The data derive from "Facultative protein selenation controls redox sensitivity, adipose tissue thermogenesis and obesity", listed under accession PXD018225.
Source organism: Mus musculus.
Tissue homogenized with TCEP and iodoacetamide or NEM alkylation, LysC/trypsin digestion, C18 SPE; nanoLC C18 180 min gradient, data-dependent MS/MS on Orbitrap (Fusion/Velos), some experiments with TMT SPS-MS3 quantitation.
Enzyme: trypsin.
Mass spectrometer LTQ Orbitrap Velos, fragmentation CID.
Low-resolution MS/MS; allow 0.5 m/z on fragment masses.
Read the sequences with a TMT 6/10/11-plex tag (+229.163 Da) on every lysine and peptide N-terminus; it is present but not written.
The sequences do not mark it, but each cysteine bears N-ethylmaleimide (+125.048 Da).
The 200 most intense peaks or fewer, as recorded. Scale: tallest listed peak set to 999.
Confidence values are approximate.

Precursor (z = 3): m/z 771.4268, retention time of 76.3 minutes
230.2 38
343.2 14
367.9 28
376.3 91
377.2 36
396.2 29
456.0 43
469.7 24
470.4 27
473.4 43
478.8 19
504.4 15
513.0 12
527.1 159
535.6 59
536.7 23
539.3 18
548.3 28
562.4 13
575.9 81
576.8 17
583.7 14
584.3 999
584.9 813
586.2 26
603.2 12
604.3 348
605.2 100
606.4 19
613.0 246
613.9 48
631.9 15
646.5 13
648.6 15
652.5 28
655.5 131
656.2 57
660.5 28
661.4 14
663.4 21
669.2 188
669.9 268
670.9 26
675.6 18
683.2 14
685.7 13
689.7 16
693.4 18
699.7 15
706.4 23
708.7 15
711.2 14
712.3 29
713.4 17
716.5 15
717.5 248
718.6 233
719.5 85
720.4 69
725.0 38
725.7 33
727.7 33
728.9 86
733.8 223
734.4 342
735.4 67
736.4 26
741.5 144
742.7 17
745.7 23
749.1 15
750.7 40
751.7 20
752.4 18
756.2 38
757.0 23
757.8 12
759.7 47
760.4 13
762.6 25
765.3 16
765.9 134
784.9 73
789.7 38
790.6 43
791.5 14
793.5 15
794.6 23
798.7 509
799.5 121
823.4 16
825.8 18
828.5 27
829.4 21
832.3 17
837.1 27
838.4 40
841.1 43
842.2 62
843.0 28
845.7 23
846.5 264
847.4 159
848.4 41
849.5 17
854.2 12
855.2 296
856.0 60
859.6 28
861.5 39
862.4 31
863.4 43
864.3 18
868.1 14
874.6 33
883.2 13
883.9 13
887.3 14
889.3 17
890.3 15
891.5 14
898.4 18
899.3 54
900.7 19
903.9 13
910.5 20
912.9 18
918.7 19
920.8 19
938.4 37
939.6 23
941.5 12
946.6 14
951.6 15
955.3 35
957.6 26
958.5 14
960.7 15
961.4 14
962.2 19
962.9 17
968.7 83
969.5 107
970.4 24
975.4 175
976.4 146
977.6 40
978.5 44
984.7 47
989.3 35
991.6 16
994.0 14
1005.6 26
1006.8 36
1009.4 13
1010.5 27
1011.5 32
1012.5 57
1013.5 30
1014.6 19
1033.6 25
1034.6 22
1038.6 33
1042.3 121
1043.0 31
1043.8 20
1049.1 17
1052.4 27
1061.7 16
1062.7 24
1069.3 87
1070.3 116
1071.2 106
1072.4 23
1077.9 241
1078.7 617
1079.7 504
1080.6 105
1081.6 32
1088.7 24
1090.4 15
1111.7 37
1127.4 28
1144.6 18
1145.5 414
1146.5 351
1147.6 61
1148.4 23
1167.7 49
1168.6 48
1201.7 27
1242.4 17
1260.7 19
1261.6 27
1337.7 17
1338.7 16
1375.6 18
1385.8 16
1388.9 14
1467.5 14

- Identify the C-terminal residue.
  K, that is, lysine.

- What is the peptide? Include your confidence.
  FKGFNDGLEELCK (99%)

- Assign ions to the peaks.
  376.3 y1, 527.1 b5++, 584.3 b6++, 604.3 y2, 605.2 y2 iso1, 613.0 b7++, 669.2 b8++, 706.4 a2, 717.5 y3 or b2-NH3, 733.8 b9++, 734.4 b2, 735.4 b2 iso1, 798.7 b10++, 846.5 y4, 847.4 y4 iso1, 855.2 b11++, 968.7 y12++, 969.5 b12++, 975.4 y5, 1145.5 y7, 1146.5 y7 iso1, 1167.7 b6

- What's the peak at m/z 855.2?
  Peak m/z 855.2 -> b11++: the first 11 residues (FKGFNDGLEEL), charge 2+.

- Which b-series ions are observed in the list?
  b2, b5, b6, b7, b8, b9, b10, b11 and b12.

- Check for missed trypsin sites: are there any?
  1; cleavage was missed after K2.